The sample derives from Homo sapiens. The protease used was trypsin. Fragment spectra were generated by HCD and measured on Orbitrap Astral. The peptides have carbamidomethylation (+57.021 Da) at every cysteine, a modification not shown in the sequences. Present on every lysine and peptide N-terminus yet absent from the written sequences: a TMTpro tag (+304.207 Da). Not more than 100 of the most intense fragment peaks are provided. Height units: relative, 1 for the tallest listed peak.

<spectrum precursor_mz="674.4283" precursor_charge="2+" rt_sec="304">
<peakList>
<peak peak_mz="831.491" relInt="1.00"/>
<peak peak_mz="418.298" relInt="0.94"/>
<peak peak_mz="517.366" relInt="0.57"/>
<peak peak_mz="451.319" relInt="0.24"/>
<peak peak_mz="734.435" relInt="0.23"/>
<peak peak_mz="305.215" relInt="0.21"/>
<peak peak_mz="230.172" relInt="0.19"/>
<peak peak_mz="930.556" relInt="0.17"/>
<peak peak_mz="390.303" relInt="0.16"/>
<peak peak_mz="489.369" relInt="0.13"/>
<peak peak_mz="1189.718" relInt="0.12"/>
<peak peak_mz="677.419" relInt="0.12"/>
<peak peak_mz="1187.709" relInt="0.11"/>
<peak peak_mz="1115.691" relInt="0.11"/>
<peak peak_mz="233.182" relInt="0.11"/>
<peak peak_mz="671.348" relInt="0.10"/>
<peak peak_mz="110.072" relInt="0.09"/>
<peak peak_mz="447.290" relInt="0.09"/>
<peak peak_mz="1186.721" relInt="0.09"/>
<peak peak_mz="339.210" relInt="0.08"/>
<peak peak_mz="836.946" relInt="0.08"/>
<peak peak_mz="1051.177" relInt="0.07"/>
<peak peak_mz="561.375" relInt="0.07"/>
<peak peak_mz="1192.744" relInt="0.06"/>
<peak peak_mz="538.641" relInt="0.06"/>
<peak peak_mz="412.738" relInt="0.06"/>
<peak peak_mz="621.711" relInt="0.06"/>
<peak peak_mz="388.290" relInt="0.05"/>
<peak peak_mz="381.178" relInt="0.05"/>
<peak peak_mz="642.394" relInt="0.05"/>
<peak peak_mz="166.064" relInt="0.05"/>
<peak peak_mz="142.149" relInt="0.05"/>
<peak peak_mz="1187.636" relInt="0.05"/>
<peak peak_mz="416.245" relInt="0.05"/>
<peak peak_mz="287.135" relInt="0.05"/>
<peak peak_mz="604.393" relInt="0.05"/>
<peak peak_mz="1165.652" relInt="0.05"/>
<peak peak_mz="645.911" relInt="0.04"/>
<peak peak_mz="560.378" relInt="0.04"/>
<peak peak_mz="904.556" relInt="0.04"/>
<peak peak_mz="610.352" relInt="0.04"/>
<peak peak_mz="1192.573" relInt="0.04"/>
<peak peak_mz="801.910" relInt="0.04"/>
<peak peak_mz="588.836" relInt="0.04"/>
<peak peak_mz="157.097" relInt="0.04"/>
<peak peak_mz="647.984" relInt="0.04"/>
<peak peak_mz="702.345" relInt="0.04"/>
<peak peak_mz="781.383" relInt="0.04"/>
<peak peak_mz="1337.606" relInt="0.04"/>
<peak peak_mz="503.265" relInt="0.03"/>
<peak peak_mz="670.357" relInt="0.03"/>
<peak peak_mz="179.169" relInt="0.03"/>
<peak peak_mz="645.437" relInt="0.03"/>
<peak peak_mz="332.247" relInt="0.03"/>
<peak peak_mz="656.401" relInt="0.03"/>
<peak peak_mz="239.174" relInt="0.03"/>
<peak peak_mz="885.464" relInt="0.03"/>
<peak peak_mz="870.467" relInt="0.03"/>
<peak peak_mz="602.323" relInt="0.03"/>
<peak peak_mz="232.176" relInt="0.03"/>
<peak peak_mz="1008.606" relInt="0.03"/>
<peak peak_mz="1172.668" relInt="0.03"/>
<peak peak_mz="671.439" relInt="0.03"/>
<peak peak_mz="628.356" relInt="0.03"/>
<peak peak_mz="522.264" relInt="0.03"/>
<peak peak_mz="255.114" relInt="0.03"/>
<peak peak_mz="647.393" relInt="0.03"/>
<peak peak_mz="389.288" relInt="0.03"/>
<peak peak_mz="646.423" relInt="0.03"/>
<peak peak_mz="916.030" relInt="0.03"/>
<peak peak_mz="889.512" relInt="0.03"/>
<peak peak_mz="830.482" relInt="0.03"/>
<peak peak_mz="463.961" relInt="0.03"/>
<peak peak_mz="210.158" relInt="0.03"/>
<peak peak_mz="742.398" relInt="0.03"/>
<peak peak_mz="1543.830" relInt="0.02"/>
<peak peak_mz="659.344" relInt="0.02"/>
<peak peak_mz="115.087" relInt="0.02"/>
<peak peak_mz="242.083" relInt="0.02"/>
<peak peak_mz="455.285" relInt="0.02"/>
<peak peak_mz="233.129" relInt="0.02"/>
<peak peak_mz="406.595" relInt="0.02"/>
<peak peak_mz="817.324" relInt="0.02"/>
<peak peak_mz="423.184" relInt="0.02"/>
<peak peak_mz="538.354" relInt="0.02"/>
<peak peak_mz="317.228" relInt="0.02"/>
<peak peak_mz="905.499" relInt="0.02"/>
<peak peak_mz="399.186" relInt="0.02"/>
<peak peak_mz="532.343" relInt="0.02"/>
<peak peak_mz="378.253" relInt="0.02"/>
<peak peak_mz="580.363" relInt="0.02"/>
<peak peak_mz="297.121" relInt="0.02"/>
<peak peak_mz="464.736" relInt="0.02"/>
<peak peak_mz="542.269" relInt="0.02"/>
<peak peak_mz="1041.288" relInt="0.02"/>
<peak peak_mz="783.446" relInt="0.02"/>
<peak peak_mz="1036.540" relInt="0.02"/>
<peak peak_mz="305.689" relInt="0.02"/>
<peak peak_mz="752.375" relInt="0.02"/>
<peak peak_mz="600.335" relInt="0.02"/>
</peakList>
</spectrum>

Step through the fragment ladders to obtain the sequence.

At charge 2+, a precursor m/z of 674.4283 gives a neutral mass of 1346.842 Da.

Series: y; read from: C-terminus; start: water plus a proton (19.018):
y1 451.319: +432.301 = K(+304.21)
y2 580.363: +129.044 = E
y3 677.419: +97.056 = P
y4 734.435: +57.016 = G
y5 831.491: +97.056 = P
y6 930.556: +99.065 = V
From: last y ion; to: whole peptide (MH+); difference: 417.29 = L/I with the terminal +304.21

From a start of one proton (1.007), the b ions read from the N-terminal end:
b1 418.298: +417.291 = L/I with the terminal +304.21
b2 517.366: +99.068 = V
b4 671.439: +154.073 = possibly G + P (order not shown)
The gap from the last b ion to the whole peptide (MH+, less water) is 658.40, which corresponds to a gap, not read here

Matched peptide: LVPGPEK. Calculated mass: 1346.842 Da. Note that the steps do not separate L from I.

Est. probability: 99%
Matched peaks: 305.22 -> whole tag; 381.18 -> internal PGPE; 390.30 -> a1; 416.25 -> y5++; 418.30 -> b1; 451.32 -> y1; 489.37 -> a2; 517.37 -> b2; 580.36 -> y2; 671.44 -> b4; 677.42 -> y3; 734.44 -> y4; 831.49 -> y5; 930.56 -> y6